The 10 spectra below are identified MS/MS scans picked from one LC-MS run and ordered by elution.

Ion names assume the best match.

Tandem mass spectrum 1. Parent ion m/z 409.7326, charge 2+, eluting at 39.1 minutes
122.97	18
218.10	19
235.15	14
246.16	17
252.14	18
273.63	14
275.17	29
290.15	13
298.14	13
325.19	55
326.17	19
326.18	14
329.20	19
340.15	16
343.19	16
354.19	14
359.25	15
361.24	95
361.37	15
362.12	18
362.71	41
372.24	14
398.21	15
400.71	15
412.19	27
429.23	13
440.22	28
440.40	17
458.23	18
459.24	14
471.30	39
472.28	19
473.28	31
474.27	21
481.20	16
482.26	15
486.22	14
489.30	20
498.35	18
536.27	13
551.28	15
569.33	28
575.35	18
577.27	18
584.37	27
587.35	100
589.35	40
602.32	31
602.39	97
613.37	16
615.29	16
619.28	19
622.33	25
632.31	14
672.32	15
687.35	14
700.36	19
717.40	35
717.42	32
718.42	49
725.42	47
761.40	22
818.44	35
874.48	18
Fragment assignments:
361.24 y3
489.30 y4
602.39 y5
717.40 y6
458.23 b4
471.30 y4-H2O
472.28 y4-NH3
584.37 y5-H2O
440.22 b4-H2O
325.19 LQT-H2O internal
343.19 LQT internal
Best candidate: TDLQTLK [98%]
Formula: C35H63N9O13
Share of listed intensity explained: 28%
Observed mass: 817.451 Da

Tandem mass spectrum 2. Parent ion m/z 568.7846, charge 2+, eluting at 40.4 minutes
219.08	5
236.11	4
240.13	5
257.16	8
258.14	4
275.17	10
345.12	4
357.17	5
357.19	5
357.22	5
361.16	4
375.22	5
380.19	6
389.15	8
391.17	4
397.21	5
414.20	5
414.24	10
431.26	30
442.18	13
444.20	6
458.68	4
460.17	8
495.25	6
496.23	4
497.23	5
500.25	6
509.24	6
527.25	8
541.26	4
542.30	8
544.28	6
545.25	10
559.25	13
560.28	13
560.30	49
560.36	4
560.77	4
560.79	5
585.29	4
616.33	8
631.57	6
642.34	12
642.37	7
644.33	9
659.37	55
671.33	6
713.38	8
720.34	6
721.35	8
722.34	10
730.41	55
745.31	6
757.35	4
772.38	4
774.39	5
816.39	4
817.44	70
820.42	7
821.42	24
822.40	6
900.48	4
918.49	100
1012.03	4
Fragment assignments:
275.17 y2
431.26 y4
560.30 y5
659.37 y6
730.41 y7
817.44 y8
918.49 y9
219.08 b2
258.14 y2-NH3
357.22 y3-NH3
414.24 y4-NH3
542.30 y5-H2O
642.34 y6-NH3
713.38 y7-NH3
900.48 y9-H2O
389.15 b4-H2O
559.25 b6-H2O
745.31 b8-H2O
560.28 precursor-NH3^2
357.17 AVEG internal
414.20 EGVQ internal
Best candidate: SMTSAVEGVQK [99%]
Formula: C46H81N13O18S
Share of listed intensity explained: 64%
Observed mass: 1135.555 Da

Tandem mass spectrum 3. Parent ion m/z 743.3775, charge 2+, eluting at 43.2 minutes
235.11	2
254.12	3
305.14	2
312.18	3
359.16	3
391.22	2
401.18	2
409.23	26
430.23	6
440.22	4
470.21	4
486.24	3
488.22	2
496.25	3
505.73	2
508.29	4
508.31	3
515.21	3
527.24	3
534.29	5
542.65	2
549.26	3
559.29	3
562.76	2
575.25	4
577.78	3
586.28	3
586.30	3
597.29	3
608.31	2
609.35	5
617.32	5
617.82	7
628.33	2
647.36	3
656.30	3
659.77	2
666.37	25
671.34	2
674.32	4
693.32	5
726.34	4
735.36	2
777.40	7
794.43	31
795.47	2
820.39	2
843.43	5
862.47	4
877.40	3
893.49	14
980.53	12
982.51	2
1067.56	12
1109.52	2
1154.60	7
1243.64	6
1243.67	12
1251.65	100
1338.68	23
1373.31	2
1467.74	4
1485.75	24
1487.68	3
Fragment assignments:
312.18 y2
409.23 y3
508.29 y4
609.35 y5
666.37 y6
794.43 y7
893.49 y8
980.53 y9
1067.56 y10
534.29 y10^2
1154.60 y11
1251.65 y12
1338.68 y13
235.11 b2
820.39 b8
877.40 b9
391.22 y3-H2O
777.40 y7-NH3
617.32 y12-H2O^2
617.82 y12-NH3^2
401.18 b4-H2O
488.22 b5-H2O
575.25 b6-H2O
674.32 b7-H2O
1485.75 precursor
359.16 SPSS internal
586.28 PSSSVQ internal
Best candidate: FSPSSSVQGTVPHR [99%]
Formula: C64H100N20O21
Share of listed intensity explained: 74%
Observed mass: 1484.740 Da

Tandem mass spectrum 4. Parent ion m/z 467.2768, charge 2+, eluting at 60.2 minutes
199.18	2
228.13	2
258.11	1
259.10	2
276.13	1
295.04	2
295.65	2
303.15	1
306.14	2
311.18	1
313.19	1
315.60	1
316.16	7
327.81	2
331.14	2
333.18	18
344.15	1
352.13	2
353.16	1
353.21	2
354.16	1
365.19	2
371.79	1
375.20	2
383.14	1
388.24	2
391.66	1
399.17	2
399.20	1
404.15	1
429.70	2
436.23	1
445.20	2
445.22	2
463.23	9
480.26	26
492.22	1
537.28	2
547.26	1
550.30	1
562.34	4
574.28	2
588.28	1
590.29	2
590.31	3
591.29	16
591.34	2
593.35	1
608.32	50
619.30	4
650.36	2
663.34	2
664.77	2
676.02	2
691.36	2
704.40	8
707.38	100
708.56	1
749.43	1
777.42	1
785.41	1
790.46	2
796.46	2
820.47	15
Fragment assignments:
333.18 y3
480.26 y4
608.32 y5
707.38 y6
820.47 y7
316.16 y3-NH3
463.23 y4-NH3
590.31 y5-H2O
591.29 y5-NH3
295.65 y5-H2O^2
199.18 a2
276.13 QF internal
Best candidate: LIVQFGTR [99%]
Formula: C43H72N12O11
Share of listed intensity explained: 73%
Observed mass: 932.539 Da

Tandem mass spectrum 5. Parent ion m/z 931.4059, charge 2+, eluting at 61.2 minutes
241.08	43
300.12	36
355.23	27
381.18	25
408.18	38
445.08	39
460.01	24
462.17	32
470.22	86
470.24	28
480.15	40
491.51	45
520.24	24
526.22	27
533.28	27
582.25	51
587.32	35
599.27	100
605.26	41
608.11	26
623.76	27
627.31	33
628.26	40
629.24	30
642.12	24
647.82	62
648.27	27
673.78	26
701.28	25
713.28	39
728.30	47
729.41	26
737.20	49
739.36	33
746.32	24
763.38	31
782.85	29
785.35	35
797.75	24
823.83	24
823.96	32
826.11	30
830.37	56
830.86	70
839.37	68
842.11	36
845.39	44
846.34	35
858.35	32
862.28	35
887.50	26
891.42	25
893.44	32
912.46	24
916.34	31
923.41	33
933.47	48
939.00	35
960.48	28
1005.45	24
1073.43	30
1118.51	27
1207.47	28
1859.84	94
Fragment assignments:
1005.45 y9
830.37 y15^2
300.12 b3
470.22 b5
599.27 b6
728.30 b7
623.76 y11-NH3^2
381.18 b4-H2O
830.86 y15^2+i
Best candidate: DSPVAEEEDGAEDELTR [90%]
Formula: C74H116N20O36
Share of listed intensity explained: 20%
Observed mass: 1860.797 Da

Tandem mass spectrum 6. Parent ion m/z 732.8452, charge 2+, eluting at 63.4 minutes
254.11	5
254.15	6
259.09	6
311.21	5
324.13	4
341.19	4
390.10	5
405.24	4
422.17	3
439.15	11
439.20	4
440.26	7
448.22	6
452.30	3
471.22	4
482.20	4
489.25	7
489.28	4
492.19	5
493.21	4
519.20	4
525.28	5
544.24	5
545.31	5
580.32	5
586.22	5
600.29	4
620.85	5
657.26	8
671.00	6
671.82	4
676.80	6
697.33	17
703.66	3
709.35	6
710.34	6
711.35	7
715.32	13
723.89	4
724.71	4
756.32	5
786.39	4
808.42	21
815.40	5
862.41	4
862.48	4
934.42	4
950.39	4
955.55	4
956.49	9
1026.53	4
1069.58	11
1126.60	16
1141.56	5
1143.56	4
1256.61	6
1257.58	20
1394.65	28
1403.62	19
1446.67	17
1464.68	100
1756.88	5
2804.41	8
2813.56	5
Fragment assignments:
580.32 y4
709.35 y5
808.42 y6
1026.53 y8
1141.56 y9
697.33 y11^2
324.13 b3
439.15 b4
657.26 b6
756.32 b7
492.19 b5-H2O
1464.68 precursor
Best candidate: AHDDAFVEELYR [99%]
Formula: C65H93N17O22
Share of listed intensity explained: 36%
Observed mass: 1463.676 Da

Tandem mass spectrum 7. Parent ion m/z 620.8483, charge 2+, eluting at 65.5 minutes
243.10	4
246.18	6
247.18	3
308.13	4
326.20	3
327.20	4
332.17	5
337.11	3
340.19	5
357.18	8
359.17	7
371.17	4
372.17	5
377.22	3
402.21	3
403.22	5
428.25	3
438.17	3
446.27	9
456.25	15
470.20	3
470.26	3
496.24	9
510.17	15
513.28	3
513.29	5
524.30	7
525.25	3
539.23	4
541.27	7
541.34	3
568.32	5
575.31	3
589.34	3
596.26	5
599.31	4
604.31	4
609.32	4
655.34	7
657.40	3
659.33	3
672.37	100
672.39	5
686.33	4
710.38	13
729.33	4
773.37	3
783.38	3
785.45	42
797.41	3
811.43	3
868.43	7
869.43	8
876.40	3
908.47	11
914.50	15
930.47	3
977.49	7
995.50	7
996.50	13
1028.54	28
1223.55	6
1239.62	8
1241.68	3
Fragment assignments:
446.27 y4
575.31 y5
672.37 y6
785.45 y7
914.50 y8
1028.54 y9
327.20 b3
456.25 b4
655.34 y6-NH3
428.25 a4
340.19 ELP internal
357.18 LNE internal
470.26 LNEL internal
Best candidate: VLNELPEIASR [99%]
Formula: C54H93N15O18
Share of listed intensity explained: 48%
Observed mass: 1239.682 Da
Likely co-fragmented peptide: FPSPTTIADYK (2+, m/z 620.32): y4 496.24, y5 609.32, y8 908.47, y9 995.50

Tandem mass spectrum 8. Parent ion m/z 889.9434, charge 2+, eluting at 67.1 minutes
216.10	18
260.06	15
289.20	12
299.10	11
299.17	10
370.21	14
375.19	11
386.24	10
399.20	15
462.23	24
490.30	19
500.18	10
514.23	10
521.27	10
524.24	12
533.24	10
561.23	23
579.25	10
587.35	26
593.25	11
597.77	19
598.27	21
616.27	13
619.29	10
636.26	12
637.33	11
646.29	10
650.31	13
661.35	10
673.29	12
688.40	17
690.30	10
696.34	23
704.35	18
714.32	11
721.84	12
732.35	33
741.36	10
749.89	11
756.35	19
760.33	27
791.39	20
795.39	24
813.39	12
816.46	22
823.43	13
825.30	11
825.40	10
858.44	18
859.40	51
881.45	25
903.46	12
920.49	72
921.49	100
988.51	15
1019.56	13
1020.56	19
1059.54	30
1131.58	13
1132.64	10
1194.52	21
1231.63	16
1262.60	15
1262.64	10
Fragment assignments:
490.30 y4
823.43 y7
920.49 y8
1019.56 y9
1262.64 y11
299.17 b3
370.21 b4
646.29 b6
760.33 b7
859.40 b8
903.46 y8-NH3
696.34 y12-H2O^2
732.35 y13-NH3^2
Best candidate: AQVAM(ox)ENVPFADTTIR [99%]
Formula: C76H123N21O26S
Share of listed intensity explained: 27%
Observed mass: 1777.872 Da
Likely co-fragmented peptide: SQVFSTAADGQTAVEIR (2+, m/z 890.45): y5 587.35, y6 688.40, y7 816.46, y9 988.51, y10 1059.54, y12 1231.63

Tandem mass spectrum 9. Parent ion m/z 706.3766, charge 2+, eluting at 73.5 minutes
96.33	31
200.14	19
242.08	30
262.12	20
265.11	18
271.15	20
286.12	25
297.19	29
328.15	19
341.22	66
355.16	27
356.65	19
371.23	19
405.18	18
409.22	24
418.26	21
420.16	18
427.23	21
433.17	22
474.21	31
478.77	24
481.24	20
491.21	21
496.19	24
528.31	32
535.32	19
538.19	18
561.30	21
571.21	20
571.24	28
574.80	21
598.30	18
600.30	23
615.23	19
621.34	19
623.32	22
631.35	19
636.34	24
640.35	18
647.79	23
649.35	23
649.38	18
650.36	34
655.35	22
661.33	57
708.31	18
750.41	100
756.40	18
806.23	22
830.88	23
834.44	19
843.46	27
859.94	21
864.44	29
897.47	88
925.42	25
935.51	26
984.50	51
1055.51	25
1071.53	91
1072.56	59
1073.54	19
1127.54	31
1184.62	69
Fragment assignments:
649.35 y6
750.41 y7
897.47 y8
984.50 y9
1071.53 y10
1184.62 y11
341.22 b3
631.35 y6-H2O
640.35 y12-H2O^2
200.14 a2
Best candidate: NILSSFTNSSTLK [99%]
Formula: C61H102N16O22
Share of listed intensity explained: 29%
Observed mass: 1410.739 Da

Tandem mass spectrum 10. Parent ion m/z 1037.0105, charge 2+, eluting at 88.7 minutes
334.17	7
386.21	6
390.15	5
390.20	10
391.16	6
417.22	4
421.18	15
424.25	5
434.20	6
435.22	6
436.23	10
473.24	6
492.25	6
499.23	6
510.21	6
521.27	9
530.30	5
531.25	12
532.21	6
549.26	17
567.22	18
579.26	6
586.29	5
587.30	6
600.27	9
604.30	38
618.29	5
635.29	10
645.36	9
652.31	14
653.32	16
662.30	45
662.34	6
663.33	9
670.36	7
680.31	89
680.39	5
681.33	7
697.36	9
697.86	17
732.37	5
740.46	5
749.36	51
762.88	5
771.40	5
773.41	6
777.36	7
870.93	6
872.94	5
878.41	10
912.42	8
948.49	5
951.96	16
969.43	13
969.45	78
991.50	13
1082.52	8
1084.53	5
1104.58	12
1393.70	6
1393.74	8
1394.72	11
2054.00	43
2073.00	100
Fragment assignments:
421.18 y4
662.34 y6
749.36 y7
912.42 y8
969.45 y9
1082.52 y10
1393.70 y13
697.36 y13^2
762.88 y14^2
951.96 y18^2
334.17 b3
435.22 b4
492.25 b5
549.26 b6
680.31 b7
777.36 b8
878.41 b9
991.50 b10
1104.58 b11
532.21 y5-NH3
417.22 b4-H2O
531.25 b6-H2O
662.30 b7-H2O
521.27 a6
2073.00 precursor
645.36 PTLIGY internal
Best candidate: GLYTGGMPTLIGYSLQGC(cam)GK [99%]
Formula: C91H145N23O28S2
Share of listed intensity explained: 61%
Observed mass: 2072.006 Da

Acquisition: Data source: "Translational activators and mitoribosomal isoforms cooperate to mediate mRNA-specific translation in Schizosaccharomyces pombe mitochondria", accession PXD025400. Organism(s): Schizosaccharomyces pombe 927. Sample details: material: mitochondria; extract: anti-cMyc immunoprecipitate. Protease for the digest: trypsin. Instrument used: timsTOF Pro.